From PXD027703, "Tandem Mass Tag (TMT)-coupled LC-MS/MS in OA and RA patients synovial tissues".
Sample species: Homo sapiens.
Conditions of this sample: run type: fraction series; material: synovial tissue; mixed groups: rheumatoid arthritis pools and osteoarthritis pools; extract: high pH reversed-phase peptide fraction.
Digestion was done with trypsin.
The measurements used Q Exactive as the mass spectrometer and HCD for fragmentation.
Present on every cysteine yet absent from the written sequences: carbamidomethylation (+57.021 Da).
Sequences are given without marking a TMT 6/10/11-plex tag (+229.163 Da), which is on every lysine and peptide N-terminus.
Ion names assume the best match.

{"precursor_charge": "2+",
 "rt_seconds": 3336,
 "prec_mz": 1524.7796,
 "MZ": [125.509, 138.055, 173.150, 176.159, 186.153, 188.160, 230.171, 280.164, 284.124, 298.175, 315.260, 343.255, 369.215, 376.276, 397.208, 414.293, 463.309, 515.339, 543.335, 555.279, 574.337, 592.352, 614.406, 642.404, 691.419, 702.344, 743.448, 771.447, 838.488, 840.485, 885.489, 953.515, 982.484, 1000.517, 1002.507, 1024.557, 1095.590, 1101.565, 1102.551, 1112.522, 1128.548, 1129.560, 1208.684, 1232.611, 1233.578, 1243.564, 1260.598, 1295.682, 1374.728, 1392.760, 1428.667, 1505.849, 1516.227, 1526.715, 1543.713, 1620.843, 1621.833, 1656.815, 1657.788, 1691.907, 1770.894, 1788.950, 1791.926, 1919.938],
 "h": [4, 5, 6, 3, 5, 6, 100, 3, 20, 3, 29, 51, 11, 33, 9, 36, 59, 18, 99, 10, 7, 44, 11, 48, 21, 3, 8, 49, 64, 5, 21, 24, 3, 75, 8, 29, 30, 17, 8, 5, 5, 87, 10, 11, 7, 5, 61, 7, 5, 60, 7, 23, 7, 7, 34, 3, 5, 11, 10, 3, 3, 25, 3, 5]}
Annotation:
  376.276 y1
  463.309 y2
  592.352 y3
  691.419 y4
  838.488 y5
  953.515 y6
  1024.557 y7
  1095.590 y8
  1208.684 y9
  1392.760 y11
  1505.849 y12
  1691.907 y14
  1788.950 y15
  343.255 b1
  414.293 b2
  543.335 b3
  642.404 b4
  771.447 b5
  885.489 b6
  1000.517 b7
  1129.560 b8
  1260.598 b9
  1543.713 b12
  1656.815 b13
  574.337 y3-H2O
  1243.564 b9-NH3
  315.260 a1
  515.339 a3
  614.406 a4
  743.448 a5
  1101.565 a8
  1232.611 a9
  280.164 internal LPS-H2O
  284.124 internal PAD
  298.175 internal LPS
  369.215 internal PSLA
  397.208 internal PADL
  555.279 internal PSLAAD
  230.171 tag ion
Interpretation: IAEVENDEMPADLPSLAADFVESK
Estimated confidence: 99%
Mods: only the fixed ones; Formula: C128[13C]8H216N28[15N]2O46S; Share of listed intensity explained: 90%; Bonds covered: 21 of 23; Taxon: Homo sapiens; Residues whose order the peaks leave open: A11-D12, P14-S15